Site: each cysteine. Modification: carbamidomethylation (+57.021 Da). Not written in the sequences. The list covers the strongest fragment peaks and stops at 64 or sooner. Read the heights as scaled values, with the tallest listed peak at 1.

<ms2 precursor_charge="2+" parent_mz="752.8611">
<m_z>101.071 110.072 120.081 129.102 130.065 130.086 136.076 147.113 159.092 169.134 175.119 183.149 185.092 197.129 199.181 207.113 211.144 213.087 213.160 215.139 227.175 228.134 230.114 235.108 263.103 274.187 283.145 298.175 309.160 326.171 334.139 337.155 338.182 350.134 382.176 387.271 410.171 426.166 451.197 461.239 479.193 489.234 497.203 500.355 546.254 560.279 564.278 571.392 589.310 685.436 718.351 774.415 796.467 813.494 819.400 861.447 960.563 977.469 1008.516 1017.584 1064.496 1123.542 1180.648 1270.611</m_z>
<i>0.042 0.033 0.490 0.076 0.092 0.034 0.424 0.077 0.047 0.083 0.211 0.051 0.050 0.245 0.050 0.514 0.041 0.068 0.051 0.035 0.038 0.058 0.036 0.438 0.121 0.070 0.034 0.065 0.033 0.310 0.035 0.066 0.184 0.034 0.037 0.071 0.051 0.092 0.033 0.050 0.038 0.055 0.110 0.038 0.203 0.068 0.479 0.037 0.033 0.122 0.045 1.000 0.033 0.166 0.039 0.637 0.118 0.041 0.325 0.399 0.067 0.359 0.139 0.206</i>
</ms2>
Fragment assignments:
175.119 → y1 +R
338.182 → y2 +Y
564.278 → y4 +PE
774.415 → y6 +PI
861.447 → y7 +S
1008.516 → y8 +F
1123.542 → y9 +D
1270.611 → y10 +F
235.108 → b2 +AY
382.176 → b3 +F
497.203 → b4 +D
479.193 → b4-H2O
207.113 → a2
183.149 → int PI-CO
185.092 → int SP
211.144 → int PI
263.103 → int FD
298.175 → int SPI
350.134 → int DFS
410.171 → int FDF
426.166 → int YFD
120.081 → imm. F
136.076 → imm. Y
Proposed sequence: AYFDFSPIPEYR
Probability correct: 99%
Intensity explained: 64% | Cleavages seen: 8 of 11 | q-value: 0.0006 | Precursor neutral mass: 1503.708 Da | Residues the ladder does not order: A1-Y2, P7-I8, P9-E10

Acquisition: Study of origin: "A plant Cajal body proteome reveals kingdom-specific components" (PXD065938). In terms of species, the sample is from Nicotiana benthamiana. Conditions of this sample: material: leaf; extract: streptavidin-enriched biotinylated proteins; treatment: biotin labelling; method: Q Exactive HF, top7; pooled peak list. The protease here was trypsin. Where isotope peaks gave a fragment's charge, it was converted to its singly charged m/z.